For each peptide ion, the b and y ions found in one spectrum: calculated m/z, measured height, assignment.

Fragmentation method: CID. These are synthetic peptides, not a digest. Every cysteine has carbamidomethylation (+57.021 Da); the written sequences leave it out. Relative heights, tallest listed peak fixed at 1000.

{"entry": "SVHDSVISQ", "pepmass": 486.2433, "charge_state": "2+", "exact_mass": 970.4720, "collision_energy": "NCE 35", "x": [147.076,234.108,324.167,347.193,369.693,393.193,413.209,439.194,442.727,446.261,526.226,625.294,648.320,738.378,785.379,825.410], "intensity": [100,610,20,140,10,120,30,20,20,60,20,210,10,1000,20,310], "ann": ["y_1+","y_2+","b_3+","y_3+","b_7++","y_7++","b_8++","b_4+","y_8++","y_4+","b_5+","b_6+","y_6+","b_7+","y_7+","b_8+"]}

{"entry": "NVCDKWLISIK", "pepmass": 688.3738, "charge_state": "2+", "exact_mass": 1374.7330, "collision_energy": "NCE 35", "x": [214.119,260.197,347.229,374.149,380.242,444.289,460.313,489.176,501.803,515.263,558.779,573.397,581.818,615.321,617.271,631.352,759.476,803.350,887.571,916.435,1002.598,1029.519,1116.551,1162.629,1229.635], "intensity": [40,50,310,70,20,20,170,90,20,10,30,230,1000,20,50,360,370,100,300,190,260,290,120,630,150], "ann": ["b_2+","y_2+","y_3+","b_3+","y_6++","y_7++","y_4+","b_4+","y_8++","b_8++","b_9++","y_5+","y_9++","b_10++","b_5+","y_10++","y_6+","b_6+","y_7+","b_7+","y_8+","b_8+","b_9+","y_9+","b_10+"]}

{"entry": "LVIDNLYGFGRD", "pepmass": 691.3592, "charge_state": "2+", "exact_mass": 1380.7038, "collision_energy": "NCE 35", "x": [213.160,290.146,326.244,347.167,441.271,494.236,551.257,555.314,585.283,624.840,634.817,668.398,714.321,827.405,831.461,888.483,941.448,1035.551,1056.474,1092.572,1169.559], "intensity": [80,40,50,340,70,240,1000,110,400,700,30,260,960,190,210,60,230,200,400,30,580], "ann": ["b_2+","y_2+","b_3+","y_3+","b_4+","y_4+","y_5+","b_5+","y_10++","b_11++","y_11++","b_6+","y_6+","y_7+","b_7+","b_8+","y_8+","b_9+","y_9+","b_10+","y_10+"]}

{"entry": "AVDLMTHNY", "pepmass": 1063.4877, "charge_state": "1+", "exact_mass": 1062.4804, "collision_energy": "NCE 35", "x": [399.224,433.183,530.264,534.231,631.312,665.271,768.371,778.355,882.414,893.382], "intensity": [20,320,20,280,70,140,490,430,1000,150], "ann": ["b_4+","y_3+","b_5+","y_4+","b_6+","y_5+","b_7+","y_6+","b_8+","y_7+"]}

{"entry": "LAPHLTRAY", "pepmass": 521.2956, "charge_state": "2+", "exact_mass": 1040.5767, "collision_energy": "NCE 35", "x": [182.081,185.128,380.709,395.240,429.235,430.759,464.754,510.267,532.324,623.351,760.410,857.463,860.510], "intensity": [10,10,60,20,1000,60,40,40,10,80,20,40,20], "ann": ["y_1+","b_2+","y_6++","b_7++","y_7++","b_8++","y_8++","y_4+","b_5+","y_5+","y_6+","y_7+","b_8+"]}

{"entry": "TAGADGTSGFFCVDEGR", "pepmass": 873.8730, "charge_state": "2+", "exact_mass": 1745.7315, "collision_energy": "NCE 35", "x": [361.183,416.178,473.199,476.210,515.227,574.247,575.278,587.253,637.777,661.279,666.288,718.300,723.801,735.309,759.320,787.831,823.349,865.369,882.377,1012.437,1029.446,1086.467,1172.468,1173.499,1271.536,1274.547,1331.568,1386.563,1446.595,1515.606,1572.627,1574.654], "intensity": [216,189,54,514,27,81,243,189,81,108,27,81,189,838,135,757,189,595,676,189,270,892,135,1000,162,216,703,216,351,81,324,27], "ann": ["y_3+","b_5+","b_6+","y_4+","y_8++","b_7+","y_5+","y_10++","y_11++","b_8+","y_12++","b_9+","y_13++","y_6+","y_14++","y_15++","y_16++","b_10+","y_7+","b_11+","y_8+","y_9+","b_12+","y_10+","b_13+","y_11+","y_12+","b_14+","y_13+","b_15+","b_16+","y_15+"]}

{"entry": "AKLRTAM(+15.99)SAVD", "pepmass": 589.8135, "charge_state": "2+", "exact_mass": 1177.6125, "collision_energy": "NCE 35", "x": [233.113,313.223,391.182,394.726,438.242,469.325,473.761,490.247,523.295,554.295,570.372,641.409,710.303,788.445,866.404,875.477,946.514,979.488], "intensity": [50,10,10,20,50,20,560,10,1000,30,20,10,10,50,10,20,140,50], "ann": ["y_2+","b_3+","y_4+","b_7++","b_8++","b_4+","b_9++","y_9++","b_10++","y_10++","b_5+","b_6+","y_7+","b_7+","y_8+","b_8+","b_9+","y_9+"]}

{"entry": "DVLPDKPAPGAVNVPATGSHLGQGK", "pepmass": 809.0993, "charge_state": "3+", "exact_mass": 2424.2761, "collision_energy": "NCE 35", "x": [328.187,389.214,442.733,502.298,526.778,531.285,576.312,580.819,633.333,637.841,639.357,682.868,687.375,726.389,735.901,765.414,771.420,783.411,795.423,836.451,850.454,879.468,884.458,943.516,955.496,962.500,1001.029,1019.042,1047.553,1049.556,1052.548,1061.563,1106.098,1111.582,1151.617,1160.631,1265.660,1274.674,1373.742], "intensity": [40,30,30,20,430,80,40,60,30,90,20,20,390,20,30,20,70,60,50,70,20,70,80,40,40,30,20,30,70,260,1000,60,30,40,30,60,40,50,130], "ann": ["b_3+","y_4+","y_9++","y_5+","y_11++","b_11++","y_12++","b_12++","y_13++","b_13++","y_6+","y_14++","b_14++","y_7+","b_15++","b_7+","b_16++","y_8+","y_17++","b_8+","b_18++","y_19++","y_9+","y_20++","y_10+","b_20++","y_21++","b_21++","b_22++","y_22++","y_11+","b_11+","y_23++","b_23++","y_12+","b_12+","y_13+","b_13+","b_14+"]}

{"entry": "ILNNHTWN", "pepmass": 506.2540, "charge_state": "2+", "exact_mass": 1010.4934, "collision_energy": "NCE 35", "x": [227.175,279.127,319.140,341.218,393.170,420.188,440.227,449.712,455.261,557.247,592.320,671.290,693.368,785.333,879.447,898.417], "intensity": [319,14,87,43,58,58,551,493,43,43,116,87,159,1000,652,130], "ann": ["b_2+","y_4++","y_2+","b_3+","y_6++","y_3+","b_7++","y_7++","b_4+","y_4+","b_5+","y_5+","b_6+","y_6+","b_7+","y_7+"]}

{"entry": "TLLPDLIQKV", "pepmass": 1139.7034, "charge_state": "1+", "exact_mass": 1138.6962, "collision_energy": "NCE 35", "x": [328.223,374.240,425.276,487.324,540.303,600.408,653.387,715.435,766.471,812.488,894.529,925.572,1022.624,1038.656], "intensity": [10,60,10,90,80,310,420,20,340,1000,230,360,190,20], "ann": ["b_3+","y_3+","b_4+","y_4+","b_5+","y_5+","b_6+","y_6+","b_7+","y_7+","b_8+","y_8+","b_9+","y_9+"]}

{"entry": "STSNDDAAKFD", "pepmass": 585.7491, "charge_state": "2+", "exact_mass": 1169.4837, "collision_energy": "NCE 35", "x": [189.087,276.119,281.113,390.162,391.172,409.208,445.696,480.245,491.709,505.189,519.230,542.233,551.282,620.216,666.309,691.253,762.290,781.336,890.385,895.379,982.411,1037.453], "intensity": [70,20,700,30,30,960,90,330,430,730,460,140,200,90,280,90,640,130,1000,140,580,100], "ann": ["b_2+","b_3+","y_2+","b_4+","y_7++","y_3+","b_9++","y_4+","y_9++","b_5+","b_10++","y_10++","y_5+","b_6+","y_6+","b_7+","b_8+","y_7+","b_9+","y_8+","y_9+","b_10+"]}

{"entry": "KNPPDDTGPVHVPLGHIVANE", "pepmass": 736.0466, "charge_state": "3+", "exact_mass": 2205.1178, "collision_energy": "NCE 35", "x": [243.145,262.103,333.140,432.209,475.259,511.251,545.293,552.278,579.781,593.322,629.315,642.857,667.305,677.841,682.352,691.383,719.894,762.894,768.352,770.418,825.374,827.931,831.423,852.457,887.965,922.427,933.971,937.500,949.510,973.018,982.497,1021.495,1030.040,1039.519,1048.579], "intensity": [20,30,30,30,20,20,40,30,350,40,670,20,90,40,20,20,30,40,20,130,20,60,140,50,260,10,100,350,460,290,1000,70,150,480,60], "ann": ["b_2+","y_2+","y_3+","y_4+","y_9++","b_10++","y_5+","b_5+","b_11++","y_11++","b_12++","y_12++","b_6+","b_13++","y_6+","y_13++","y_14++","b_15++","b_7+","y_15++","b_8+","y_16++","b_16++","y_8+","b_17++","b_9+","y_18++","b_18++","y_9+","b_19++","y_19++","b_10+","b_20++","y_20++","y_10+"]}

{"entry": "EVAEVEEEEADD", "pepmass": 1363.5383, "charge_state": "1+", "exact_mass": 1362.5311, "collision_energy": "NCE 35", "x": [528.266,657.309,707.237,786.352,836.279,915.394,935.348,1044.437,1064.390,1115.474,1135.427,1230.501,1234.496], "intensity": [40,40,20,270,120,410,80,690,80,880,150,1000,10], "ann": ["b_5+","b_6+","y_6+","b_7+","y_7+","b_8+","y_8+","b_9+","y_9+","b_10+","y_10+","b_11+","y_11+"]}

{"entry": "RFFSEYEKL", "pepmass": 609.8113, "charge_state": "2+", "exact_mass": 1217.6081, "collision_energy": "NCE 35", "x": [260.197,389.239,451.245,538.277,544.264,552.303,667.320,830.383,959.426,1087.521], "intensity": [110,20,50,40,160,90,280,340,1000,90], "ann": ["y_2+","y_3+","b_3+","b_4+","b_8++","y_4+","b_5+","b_6+","b_7+","b_8+"]}